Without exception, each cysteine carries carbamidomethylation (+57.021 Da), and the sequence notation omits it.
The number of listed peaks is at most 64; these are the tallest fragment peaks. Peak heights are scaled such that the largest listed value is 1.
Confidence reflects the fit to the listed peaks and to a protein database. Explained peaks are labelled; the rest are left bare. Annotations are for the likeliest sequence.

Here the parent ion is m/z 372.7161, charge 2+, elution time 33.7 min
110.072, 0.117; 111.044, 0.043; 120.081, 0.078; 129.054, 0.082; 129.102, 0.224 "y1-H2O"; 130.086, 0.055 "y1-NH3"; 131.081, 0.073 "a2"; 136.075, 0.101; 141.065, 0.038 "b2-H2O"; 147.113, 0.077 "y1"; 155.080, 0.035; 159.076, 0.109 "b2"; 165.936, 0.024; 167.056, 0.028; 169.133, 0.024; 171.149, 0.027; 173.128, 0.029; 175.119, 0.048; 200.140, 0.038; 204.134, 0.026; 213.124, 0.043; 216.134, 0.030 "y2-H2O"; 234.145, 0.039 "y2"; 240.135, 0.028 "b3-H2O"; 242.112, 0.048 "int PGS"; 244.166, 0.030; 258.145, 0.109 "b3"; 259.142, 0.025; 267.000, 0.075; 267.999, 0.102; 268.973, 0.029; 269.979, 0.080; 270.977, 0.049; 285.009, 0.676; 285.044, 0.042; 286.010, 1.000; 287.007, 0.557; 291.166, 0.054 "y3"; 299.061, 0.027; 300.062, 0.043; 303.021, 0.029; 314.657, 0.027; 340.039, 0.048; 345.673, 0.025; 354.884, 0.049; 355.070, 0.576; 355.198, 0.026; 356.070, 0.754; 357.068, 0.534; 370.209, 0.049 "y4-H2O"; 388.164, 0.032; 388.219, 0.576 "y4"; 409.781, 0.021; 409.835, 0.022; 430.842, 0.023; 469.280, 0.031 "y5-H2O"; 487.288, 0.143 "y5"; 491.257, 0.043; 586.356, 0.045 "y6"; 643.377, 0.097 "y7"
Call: TGVVPGSK
ID confidence: firm
Theoretical neutral mass: 743.4178 Da; Explained intensity: 24%; Cleavages seen: 7 of 7; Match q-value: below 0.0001; Residues the ladder does not order: none

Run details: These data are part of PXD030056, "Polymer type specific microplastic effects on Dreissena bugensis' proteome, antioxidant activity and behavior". This one is from Dreissena rostriformis bugensis. Quagga mussels (Dreissena bugensis) were exposed for nine days to microplastic particles of polyamide, polyethylene terephthalate, polystyrene or polylactic acid, or to ground mussel shell as a natural particle control. Behaviour, antioxidant enzyme activity and the digestive gland proteome were compared between exposure groups. The sample: material: digestive gland. Digestion of the proteins employed trypsin. Run on Q Exactive HF-X.